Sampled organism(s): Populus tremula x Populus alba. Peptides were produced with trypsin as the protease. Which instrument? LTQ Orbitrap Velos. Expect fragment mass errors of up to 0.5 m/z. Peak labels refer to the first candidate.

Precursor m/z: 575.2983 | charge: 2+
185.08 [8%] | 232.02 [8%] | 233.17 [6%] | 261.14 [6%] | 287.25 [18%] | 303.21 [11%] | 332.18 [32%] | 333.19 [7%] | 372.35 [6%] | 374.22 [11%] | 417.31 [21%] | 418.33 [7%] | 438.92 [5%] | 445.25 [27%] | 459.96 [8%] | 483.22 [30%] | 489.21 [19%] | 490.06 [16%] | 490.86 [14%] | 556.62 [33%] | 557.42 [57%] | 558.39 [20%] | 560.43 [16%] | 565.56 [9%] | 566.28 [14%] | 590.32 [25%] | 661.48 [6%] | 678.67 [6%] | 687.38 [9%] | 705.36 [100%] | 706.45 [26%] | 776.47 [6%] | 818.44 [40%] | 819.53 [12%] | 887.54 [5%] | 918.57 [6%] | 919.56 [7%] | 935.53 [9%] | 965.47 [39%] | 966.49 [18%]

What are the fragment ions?
y2 +GR (232.02) | y3 +A (303.21) | y4 +A (374.22) | y5 +D (489.21) | y6 +T (590.32) | y7 +D (705.36) | y8 +L (818.44) | y9 +F (965.47) | y9^2 (483.22) | b2 +LA (185.08) | b3 +F (332.18) | b4 +L (445.25) | b5 +D (560.43) | b6 +T (661.48) | b7 +D (776.47) | b9 +AA (918.57) | y7-18 (687.38) | a4 (417.31) | prec-18^2 (566.28) | y7 13C (706.45) | y8 13C (819.53) | y9 13C (966.49)

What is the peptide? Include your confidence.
{"LAFLDTDAAGR": 0.99}

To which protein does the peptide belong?
Glycerol-3-phosphate dehydrogenase (POPTR_010G226700, A0A2K1YYS0, Populus trichocarpa), residues 574 to 584 (not unique: other genes encoding it, 2).

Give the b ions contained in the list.
b2, b3, b4, b5, b6, b7 and b9.